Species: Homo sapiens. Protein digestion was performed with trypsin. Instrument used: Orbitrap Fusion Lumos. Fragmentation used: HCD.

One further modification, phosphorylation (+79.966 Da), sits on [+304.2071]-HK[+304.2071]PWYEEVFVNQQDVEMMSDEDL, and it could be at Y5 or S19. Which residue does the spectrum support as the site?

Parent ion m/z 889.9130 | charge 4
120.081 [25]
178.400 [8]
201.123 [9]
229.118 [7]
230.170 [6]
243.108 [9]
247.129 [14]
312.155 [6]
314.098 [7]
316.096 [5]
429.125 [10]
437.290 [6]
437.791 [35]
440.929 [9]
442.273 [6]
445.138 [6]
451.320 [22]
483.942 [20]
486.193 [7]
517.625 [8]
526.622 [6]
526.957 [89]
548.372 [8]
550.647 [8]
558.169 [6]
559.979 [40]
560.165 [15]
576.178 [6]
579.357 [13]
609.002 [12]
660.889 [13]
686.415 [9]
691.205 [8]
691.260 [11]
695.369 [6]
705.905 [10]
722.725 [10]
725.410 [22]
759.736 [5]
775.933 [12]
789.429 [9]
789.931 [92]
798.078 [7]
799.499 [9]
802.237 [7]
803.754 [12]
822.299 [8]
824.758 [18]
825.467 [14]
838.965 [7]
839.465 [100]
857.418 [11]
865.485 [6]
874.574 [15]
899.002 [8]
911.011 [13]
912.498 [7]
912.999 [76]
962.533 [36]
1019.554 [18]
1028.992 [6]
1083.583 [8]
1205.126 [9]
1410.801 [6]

site: S19 | peptide: [+304.2071]-HK[+304.2071]PWYEEVFVNQQDVEMMS[+79.9663]DEDL. b7+++ at 526.957, b7++ at 789.931 and b8++ at 839.465 can be explained by S19 but not by Y5.

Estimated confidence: 99%
Fragment matches:
247.13 y2
442.27 b1
874.57 b2
437.79 b2++
579.36 b4++
660.89 b5++
440.93 b5+++
725.41 b6++
483.94 b6+++
789.93 b7++
526.96 b7+++
839.47 b8++
559.98 b8+++
913.00 b9++
609.00 b9+++
962.53 b10++
1019.55 b11++
1083.58 b12++
722.73 b12+++
1205.13 b14++
803.75 b14+++
229.12 y2-H2O
691.26 y6-H3PO4
822.30 y7-H3PO4
243.11 internal-NQ
486.19 internal-NQQD
120.08 F immonium